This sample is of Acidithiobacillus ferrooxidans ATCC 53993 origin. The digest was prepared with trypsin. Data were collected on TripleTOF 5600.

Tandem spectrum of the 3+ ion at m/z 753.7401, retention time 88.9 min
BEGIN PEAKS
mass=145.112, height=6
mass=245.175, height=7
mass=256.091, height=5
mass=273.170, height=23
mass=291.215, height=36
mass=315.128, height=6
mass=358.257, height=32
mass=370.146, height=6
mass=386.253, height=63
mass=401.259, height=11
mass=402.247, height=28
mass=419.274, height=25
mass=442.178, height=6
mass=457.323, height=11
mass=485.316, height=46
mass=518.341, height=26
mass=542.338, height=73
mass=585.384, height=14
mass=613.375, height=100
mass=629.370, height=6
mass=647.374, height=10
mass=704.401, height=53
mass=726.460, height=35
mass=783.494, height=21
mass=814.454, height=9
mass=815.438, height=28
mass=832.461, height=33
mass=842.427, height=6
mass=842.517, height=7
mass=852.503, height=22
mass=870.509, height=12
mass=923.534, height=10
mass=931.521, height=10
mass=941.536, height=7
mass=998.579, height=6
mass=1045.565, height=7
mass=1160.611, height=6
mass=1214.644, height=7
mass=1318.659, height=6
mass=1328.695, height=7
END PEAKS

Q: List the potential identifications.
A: (itraq4)-GALVGALGSAGTDNVQGEVQK(itraq4) - confident, 99%

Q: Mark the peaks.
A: 291.215 y1 | 419.274 y2 | 518.341 y3 | 647.374 y4 | 704.401 y5 | 832.461 y6 | 931.521 y7 | 1045.565 y8 | 1160.611 y9 | 1318.659 y11 | 273.170 b2 | 386.253 b3 | 485.316 b4 | 542.338 b5 | 613.375 b6 | 726.460 b7 | 783.494 b8 | 870.509 b9 | 941.536 b10 | 998.579 b11 | 1214.644 b13 | 1328.695 b14 | 401.259 y2-H2O | 402.247 y2-NH3 | 629.370 y4-H2O | 814.454 y6-H2O | 815.438 y6-NH3 | 852.503 b9-H2O | 923.534 b10-H2O | 245.175 a2 | 358.257 a3 | 457.323 a4 | 585.384 a6 | 842.517 a9 | 315.128 internal-QGE

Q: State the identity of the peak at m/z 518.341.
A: The annotation at m/z 518.341 is y3, which stands for the last 3 residues (VQK), charge 1+.

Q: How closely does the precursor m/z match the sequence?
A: Calculation gives m/z 753.7443, hence an error of -5.5 ppm.